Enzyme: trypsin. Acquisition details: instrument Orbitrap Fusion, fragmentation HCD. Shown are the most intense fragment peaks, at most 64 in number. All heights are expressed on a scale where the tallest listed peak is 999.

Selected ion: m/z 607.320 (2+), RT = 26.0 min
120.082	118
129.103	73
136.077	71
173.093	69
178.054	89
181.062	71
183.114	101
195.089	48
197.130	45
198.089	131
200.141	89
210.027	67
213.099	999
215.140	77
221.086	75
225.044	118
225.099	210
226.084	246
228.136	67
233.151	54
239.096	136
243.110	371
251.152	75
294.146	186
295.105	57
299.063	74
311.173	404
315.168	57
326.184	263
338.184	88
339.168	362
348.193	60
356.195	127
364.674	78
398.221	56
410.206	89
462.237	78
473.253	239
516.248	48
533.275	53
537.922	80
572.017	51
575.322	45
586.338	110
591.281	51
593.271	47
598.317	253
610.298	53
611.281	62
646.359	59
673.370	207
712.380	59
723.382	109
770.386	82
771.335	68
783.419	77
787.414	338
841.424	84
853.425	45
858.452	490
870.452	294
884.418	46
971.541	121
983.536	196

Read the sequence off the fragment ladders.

From precursor m/z 607.320 and charge 2+, the neutral mass comes to 1212.625 Da.

Starting from water plus a proton (19.018), the y series reads from the C-terminus:
y2 213.099: +194.081 = tentatively G + H, order unknown
y3 326.184: +113.085 = L/I
y4 473.253: +147.069 = F
y5 586.338: +113.085 = L/I
y6 673.370: +87.032 = S
y7 787.414: +114.044 = N
y8 858.452: +71.038 = A
y9 971.541: +113.089 = L/I
From the last y ion to the whole peptide (MH+): 242.09 = tentatively N + Q, order unknown

b-ion series, N-terminus onward, starting at 1.007 (a proton):
b2 243.110: +242.103 = tentatively N + Q, order unknown
b3 356.195: +113.085 = L/I

Result: [242.103 Da]LANSLFL[194.081 Da], incomplete where a mass is shown. I and L are not distinguished.

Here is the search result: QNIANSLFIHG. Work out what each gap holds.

Gap 242.103 -> QN (242.102)
Gap 194.081 -> HG (194.080)
Its calculated mass is 1212.625 Da, and the precursor gives 1212.625.

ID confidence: 99%
Ions assigned: {"y2": 213.099, "y8": 858.452, "b2": 243.110, "b3-NH3": 339.168, "y7": 787.414, "b8-H2O": 870.452, "y3": 326.184, "prec-H2O++": 598.317, "b2-NH3": 226.084, "y4": 473.253, "b2-H2O": 225.099, "y6": 673.370, "b9-H2O": 983.536, "b3": 356.195, "y9": 971.541, "Imm-F": 120.082, "y5": 586.338, "b7-H2O": 723.382, "b4-NH3": 410.206, "int. NI-CO": 200.141, "b3-H2O": 338.184, "y8-NH3": 841.424, "y7-NH3": 770.386, "int. NSLF": 462.237, "int. IH": 251.152, "int. NI": 228.136, "b6-NH3": 611.281, "int. SLF": 348.193, "int. NSL": 315.168, "int. FIH": 398.221, "b6-H2O": 610.298, "y2-H2O": 195.089}